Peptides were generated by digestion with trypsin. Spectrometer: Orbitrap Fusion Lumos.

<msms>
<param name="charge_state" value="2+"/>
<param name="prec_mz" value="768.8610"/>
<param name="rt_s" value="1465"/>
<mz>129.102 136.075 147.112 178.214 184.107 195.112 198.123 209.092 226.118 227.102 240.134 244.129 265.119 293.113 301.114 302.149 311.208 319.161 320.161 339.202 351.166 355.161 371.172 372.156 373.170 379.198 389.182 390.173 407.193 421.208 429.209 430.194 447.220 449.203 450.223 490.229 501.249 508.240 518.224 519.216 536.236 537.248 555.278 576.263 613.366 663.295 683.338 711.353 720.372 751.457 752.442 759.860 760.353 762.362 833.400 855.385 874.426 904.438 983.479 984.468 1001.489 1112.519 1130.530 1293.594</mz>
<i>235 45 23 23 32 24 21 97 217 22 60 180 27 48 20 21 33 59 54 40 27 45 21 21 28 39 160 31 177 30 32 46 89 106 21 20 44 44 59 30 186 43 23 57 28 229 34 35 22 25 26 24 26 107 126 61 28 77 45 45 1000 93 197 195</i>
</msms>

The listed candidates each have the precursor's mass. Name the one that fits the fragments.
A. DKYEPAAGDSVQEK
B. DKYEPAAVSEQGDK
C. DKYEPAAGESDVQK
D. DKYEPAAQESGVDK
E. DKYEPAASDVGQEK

B, that is, DKYEPAAVSEQGDK.

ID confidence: almost certain, 99%
Peak annotations: [(1001.489, "y10"), (129.102, "y1-H2O"), (663.295, "y6"), (226.118, "b2-H2O"), (1130.530, "y11"), (1293.594, "y12"), (536.236, "b4"), (244.129, "b2"), (407.193, "b3"), (389.182, "b3-H2O"), (833.400, "y8"), (762.362, "y7"), (1112.519, "y11-H2O"), (447.220, "y4"), (904.438, "y9"), (240.134, "internal-PAA"), (319.161, "y3"), (518.224, "b4-H2O"), (576.263, "y5"), (293.113, "internal-YE"), (430.194, "y4-NH3"), (983.479, "y10-H2O"), (984.468, "y10-NH3"), (136.075, "immonium Y"), (508.240, "a4"), (501.249, "y10(2+)"), (537.248, "b10-NH3(2+)"), (339.202, "internal-PAAV"), (379.198, "a3"), (711.353, "y13(2+)"), (429.209, "y4-H2O"), (421.208, "internal-KYE"), (874.426, "b8"), (373.170, "y7-NH3(2+)"), (265.119, "internal-YE-CO"), (760.353, "precursor-NH3(2+)"), (759.860, "precursor-H2O(2+)"), (147.112, "y1"), (555.278, "internal-PAAVSE"), (227.102, "b2-NH3"), (301.114, "internal-QGD")]